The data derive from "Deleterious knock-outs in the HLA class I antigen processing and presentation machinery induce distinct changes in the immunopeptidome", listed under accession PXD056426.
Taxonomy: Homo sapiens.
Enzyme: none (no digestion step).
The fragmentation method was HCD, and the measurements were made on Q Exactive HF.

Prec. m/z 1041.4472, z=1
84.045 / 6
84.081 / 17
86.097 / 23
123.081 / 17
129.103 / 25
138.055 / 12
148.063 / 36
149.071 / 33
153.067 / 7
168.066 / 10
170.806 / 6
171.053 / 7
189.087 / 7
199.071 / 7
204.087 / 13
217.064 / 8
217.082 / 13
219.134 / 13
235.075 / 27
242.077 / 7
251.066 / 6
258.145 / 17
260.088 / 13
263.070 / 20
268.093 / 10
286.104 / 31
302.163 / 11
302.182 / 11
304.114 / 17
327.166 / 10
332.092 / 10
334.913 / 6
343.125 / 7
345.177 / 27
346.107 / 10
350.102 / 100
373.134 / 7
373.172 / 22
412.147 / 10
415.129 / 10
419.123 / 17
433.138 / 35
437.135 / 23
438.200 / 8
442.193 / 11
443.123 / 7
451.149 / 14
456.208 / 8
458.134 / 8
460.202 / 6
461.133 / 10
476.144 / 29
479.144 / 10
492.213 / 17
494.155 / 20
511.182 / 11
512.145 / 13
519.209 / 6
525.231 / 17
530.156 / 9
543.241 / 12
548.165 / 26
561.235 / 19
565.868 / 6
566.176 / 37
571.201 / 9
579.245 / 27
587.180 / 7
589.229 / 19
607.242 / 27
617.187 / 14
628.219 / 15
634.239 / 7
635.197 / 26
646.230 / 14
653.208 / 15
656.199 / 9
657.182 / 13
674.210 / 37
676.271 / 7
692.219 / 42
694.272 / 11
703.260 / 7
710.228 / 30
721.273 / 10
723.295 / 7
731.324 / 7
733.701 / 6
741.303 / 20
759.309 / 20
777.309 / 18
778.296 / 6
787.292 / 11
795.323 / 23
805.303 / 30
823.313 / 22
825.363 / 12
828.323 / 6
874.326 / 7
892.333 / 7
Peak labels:
y2 +SL	219.134
y8	825.363
b2 +SE	217.082
b3 +S	304.114
b4 +M(+15.99)	451.149
b5 +D	566.176
b6 +S	653.208
b7 +G	710.228
b8 +I	823.313
b5-H2O	548.165
b6-H2O	635.197
b7-CH4SO	646.230
b7-H2O	692.219
b8-H2O	805.303
b9-H2O	892.333
a2	189.087
a8	795.323
int DSG-H2O	242.077
int SGI	258.145
int DSG	260.088
int SM(+15.99)D-H2O	332.092
int SGIS	345.177
int SM(+15.99)D	350.102
int DSGI	373.172
int SM(+15.99)DS	437.135
int ESM(+15.99)D	479.144
immonium E-H2O	84.045
immonium L/I	86.097
Match: SESM(+15.99)DSGISL
Chance of being right: 99%
Close rivals: none in contention
PTMs: oxidation on M4 | Chemical formula: C40H68N10O20S | Monoisotopic mass: 1040.4332 Da | Error: +6.5 ppm | Explained intensity: 38% | Backbone bonds with an ion: 7 of 9 | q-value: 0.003 | Protein match: Caspase-3 (CASP3, P42574) | Protein's organism: Homo sapiens | Neutral mass: 1040.440 Da | Stretches of unproven order: S1-E2, S9-L10